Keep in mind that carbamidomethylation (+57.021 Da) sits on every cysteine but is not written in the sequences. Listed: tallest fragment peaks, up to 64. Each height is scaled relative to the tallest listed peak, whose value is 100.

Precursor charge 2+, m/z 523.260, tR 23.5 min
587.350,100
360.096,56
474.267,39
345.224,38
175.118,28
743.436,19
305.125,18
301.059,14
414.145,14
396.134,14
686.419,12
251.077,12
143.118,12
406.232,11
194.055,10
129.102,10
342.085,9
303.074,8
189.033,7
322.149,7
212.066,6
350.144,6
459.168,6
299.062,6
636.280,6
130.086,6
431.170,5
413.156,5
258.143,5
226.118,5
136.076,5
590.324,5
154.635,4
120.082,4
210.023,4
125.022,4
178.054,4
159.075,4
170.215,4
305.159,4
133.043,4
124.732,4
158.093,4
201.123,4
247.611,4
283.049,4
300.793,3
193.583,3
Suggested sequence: (+27.99)-CNGVLEGIR
How sure: 90%
Mods: formylation on the N-terminus
Molecular formula: C42H72N14O15S
Monoisotopic mass: 1044.5022 Da
Matched intensity: 59%
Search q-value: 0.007
Fragment ions: 133.043 = C(cam) immonium; 158.093 = y_1-NH3; 175.118 = y_1; 189.033 = b_1; 303.074 = b_2; 342.085 = b_3-H2O; 345.224 = y_3; 360.096 = b_3; 431.170 = a_4; 459.168 = b_4; 474.267 = y_4; 587.350 = y_5; 686.419 = y_6; 743.436 = y_7

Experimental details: Conditions of this sample: organism: Mus musculus; strain: RAW264.7; material: macrophage cells; extract: co-immunoprecipitate, in-gel tryptic digest. Cleaved with trypsin. Setup: Q Exactive HF, HCD.